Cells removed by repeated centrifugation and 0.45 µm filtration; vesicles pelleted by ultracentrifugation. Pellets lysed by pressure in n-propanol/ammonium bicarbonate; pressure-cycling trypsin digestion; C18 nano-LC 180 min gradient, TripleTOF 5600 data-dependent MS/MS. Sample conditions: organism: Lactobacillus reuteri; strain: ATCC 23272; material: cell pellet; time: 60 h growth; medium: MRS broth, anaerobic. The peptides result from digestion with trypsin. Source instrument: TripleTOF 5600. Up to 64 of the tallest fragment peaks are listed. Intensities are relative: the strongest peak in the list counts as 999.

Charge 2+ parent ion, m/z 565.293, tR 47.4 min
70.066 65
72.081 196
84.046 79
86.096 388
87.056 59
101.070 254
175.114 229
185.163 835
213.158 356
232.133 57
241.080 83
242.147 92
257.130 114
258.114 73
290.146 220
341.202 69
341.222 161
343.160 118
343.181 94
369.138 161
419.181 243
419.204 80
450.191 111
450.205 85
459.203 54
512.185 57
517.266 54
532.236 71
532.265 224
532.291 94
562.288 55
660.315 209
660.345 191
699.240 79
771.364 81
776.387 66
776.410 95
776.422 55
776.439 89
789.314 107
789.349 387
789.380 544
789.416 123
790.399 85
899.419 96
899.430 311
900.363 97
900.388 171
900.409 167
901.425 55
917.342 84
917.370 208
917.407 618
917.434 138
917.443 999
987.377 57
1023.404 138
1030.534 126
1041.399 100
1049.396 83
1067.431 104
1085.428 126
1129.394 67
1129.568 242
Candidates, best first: {"VIQEQIEDR": 0.99}
PTMs: none
Molecular formula: C47H80N14O18
Calculated mass: 1128.5775 Da
Cleavages seen: 8 of 8
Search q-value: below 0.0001
Neutral mass: 1128.571 Da
Order taken from the database: none
Assigned peaks: 175.114: y1, 290.146: y2, 419.181: y3, 532.265: y4, 660.345: y5, 789.380: y6, 917.434: y7, 459.203: y7²⁺, 1030.534: y8, 213.158: b2, 341.222: b3, 771.364: y6-H2O, 899.419: y7-H2O, 900.409: y7-NH3, 450.205: y7-H2O²⁺, 185.163: a2, 72.081: V immonium, 84.046: E-H2O immonium, 86.096: L/I immonium, 101.070: Q immonium, 901.425: y7-NH3+i